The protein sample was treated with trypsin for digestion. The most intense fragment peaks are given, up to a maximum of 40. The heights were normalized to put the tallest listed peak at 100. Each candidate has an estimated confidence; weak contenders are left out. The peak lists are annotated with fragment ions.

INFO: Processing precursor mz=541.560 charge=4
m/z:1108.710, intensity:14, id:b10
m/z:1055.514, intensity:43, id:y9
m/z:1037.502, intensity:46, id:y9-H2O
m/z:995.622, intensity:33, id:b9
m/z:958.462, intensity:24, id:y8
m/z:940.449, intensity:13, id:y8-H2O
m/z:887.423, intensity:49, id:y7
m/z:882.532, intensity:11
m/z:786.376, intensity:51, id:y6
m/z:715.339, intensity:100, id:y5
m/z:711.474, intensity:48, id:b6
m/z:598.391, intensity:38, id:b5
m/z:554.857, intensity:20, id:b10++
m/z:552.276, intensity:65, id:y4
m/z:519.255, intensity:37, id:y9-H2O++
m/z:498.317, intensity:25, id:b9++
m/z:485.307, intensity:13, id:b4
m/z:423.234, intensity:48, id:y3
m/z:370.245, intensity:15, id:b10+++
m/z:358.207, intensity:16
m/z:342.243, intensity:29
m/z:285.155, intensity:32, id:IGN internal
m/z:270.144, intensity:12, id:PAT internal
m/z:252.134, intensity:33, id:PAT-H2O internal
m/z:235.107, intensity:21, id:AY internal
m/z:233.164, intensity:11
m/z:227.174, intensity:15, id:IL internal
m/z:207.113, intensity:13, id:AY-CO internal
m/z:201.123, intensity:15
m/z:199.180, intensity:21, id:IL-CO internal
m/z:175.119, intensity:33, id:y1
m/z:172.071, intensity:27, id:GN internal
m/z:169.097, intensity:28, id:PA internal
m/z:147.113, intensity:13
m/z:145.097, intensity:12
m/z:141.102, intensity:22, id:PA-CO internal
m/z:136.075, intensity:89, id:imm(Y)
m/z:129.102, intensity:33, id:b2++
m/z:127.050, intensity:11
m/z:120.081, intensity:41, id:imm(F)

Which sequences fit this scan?
KKIDILIGNIPATAYETFR
Confidence: secure

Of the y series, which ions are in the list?
y1, y3, y4, y5, y6, y7, y8 and y9.

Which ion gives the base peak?
m/z 715.339 is y5: the last 5 residues (YETFR), charge 1+.

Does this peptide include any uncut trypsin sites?
2 in total, after K1 and K2.

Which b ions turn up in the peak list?
b2, b4, b5, b6, b9 and b10.